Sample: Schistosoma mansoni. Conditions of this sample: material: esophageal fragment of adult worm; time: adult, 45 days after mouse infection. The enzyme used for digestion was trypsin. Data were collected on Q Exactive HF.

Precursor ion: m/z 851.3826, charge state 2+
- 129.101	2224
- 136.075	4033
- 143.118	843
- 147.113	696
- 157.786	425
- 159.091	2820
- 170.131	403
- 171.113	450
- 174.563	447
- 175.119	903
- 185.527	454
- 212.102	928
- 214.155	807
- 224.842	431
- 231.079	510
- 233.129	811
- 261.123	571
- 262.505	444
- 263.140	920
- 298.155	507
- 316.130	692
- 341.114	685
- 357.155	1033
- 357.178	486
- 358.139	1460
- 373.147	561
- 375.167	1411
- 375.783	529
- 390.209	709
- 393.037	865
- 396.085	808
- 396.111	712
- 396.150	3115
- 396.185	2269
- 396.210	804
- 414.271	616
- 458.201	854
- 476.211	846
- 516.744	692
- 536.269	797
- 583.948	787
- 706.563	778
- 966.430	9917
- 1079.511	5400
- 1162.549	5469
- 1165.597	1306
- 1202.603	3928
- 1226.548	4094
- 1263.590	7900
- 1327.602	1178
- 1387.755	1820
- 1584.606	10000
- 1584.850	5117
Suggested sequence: NPYTM[Oxidation]IDC[Carbamidomethyl]STLQSR (prob. 99%)
Modified residues: oxidation on M5 and carbamidomethylation on C8
Monoisotopic mass: 1700.7498 Da
Mass error: +0.5 ppm
Matched intensity: 47%
Bonds covered: 7 of 13
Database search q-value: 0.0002
Protein: Putative alpha-actinin (A0A3Q0KE94)
Stretches of unproven order: N1-P2, D7-L11, Q12-S13
Peaks accounted for:
- 175.119: y1 +R
- 390.209: y3 +QS
- 966.430: y8
- 1079.511: y9 +I
- 1226.548: y10 +M[Oxidation]
- 1327.602: y11 +T
- 212.102: b2 +NP
- 375.167: b3 +Y
- 476.211: b4 +T
- 1162.549: y10-CH4SO
- 1263.590: y11-CH4SO
- 357.155: b3-H2O
- 358.139: b3-NH3
- 458.201: b4-H2O
- 136.075: immonium Y